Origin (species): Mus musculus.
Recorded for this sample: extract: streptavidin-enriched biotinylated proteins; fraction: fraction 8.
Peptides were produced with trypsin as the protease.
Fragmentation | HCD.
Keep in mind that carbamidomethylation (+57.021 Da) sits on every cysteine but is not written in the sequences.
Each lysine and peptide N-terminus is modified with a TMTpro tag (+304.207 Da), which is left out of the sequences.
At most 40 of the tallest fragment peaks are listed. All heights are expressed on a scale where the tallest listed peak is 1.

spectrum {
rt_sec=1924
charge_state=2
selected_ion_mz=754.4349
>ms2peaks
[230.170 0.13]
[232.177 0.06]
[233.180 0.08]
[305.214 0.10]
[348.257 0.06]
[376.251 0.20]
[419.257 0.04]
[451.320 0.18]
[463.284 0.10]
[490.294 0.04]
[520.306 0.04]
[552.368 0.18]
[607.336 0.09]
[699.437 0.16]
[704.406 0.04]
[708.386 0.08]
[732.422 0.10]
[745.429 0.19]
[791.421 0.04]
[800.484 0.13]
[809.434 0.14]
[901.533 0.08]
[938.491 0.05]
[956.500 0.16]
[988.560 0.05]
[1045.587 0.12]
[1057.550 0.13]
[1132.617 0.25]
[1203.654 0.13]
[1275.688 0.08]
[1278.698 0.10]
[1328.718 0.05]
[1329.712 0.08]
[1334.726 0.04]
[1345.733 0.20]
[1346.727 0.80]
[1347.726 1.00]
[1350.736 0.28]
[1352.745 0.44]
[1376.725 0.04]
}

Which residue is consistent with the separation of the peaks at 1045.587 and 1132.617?
The residue matching the gap of 87.030 is serine (S), residue mass 87.032.

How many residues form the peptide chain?
Number of residues: 9.

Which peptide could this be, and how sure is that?
  ASGSTTFTK 99%

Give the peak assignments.
y1 at 451.320, y2 at 552.368, y3 at 699.437, y4 at 800.484, y5 at 901.533, y6 at 988.560, y7 at 1045.587, y8 at 1132.617, b1 at 376.251, b2 at 463.284, b3 at 520.306, b4 at 607.336, b5 at 708.386, b6 at 809.434, b7 at 956.500, b8 at 1057.550, b6-18 at 791.421, b7-18 at 938.491, a1 at 348.257, prec-18^2 at 745.429, whole tag at 305.214

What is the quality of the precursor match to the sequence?
+0.9 ppm, based on a calculated m/z of 754.4342.